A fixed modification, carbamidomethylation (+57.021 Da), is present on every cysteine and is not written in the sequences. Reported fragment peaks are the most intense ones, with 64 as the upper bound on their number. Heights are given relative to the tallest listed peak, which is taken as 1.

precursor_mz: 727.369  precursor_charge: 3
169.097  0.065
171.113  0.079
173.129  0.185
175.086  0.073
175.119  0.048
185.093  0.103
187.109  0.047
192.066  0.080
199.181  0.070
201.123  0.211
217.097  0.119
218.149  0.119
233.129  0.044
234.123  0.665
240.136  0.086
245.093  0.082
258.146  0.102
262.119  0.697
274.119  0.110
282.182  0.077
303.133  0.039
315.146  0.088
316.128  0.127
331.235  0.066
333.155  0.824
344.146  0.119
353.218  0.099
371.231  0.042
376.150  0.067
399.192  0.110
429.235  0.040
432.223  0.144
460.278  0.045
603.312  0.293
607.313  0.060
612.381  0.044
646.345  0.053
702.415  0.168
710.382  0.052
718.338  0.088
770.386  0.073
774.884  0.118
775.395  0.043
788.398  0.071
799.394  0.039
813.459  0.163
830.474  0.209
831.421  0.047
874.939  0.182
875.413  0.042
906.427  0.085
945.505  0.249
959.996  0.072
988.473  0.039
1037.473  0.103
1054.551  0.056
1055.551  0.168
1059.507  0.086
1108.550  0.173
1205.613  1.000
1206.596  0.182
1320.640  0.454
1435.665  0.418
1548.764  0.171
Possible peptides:
- NFAVSIIDDPYDQGGKELAK (confidence 0.99)
Modified residues: none; Intensity explained: 77%; Bond coverage: 15 of 19; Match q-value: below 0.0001; From protein: Translation initiation factor eIF2B subunit delta (SMACR_07037, A0A8S9A0Q3); Position in protein: 305-324; Protein's organism: Sordaria macrospora
Marked peaks:
169.10	int. VS-H2O
171.11	int. AV
187.11	int. VS
201.12	y2-NH3
218.15	y2
234.12	a2
240.14	int. KE-H2O
245.09	b2-NH3
258.15	int. KE
262.12	b2
315.15	b3-H2O
316.13	b3-NH3
331.24	y3
333.16	b3
344.15	int. IDD
353.22	int. KEL-H2O
371.23	int. KEL
376.15	int. DPY
429.24	int. SIID
432.22	b4
460.28	y4
603.31	y11++
702.42	y7
718.34	y13++
774.88	y14++
813.46	y8-NH3
830.47	y8
831.42	y15++
874.94	y16++
945.51	y9
960.00	y18++
1108.55	y10
1205.61	y11
1320.64	y12
1435.67	y13
1548.76	y14

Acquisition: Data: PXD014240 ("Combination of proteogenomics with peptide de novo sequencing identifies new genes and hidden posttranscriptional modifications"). The biological material was derived from Sordaria macrospora. Digestion was done with trypsin.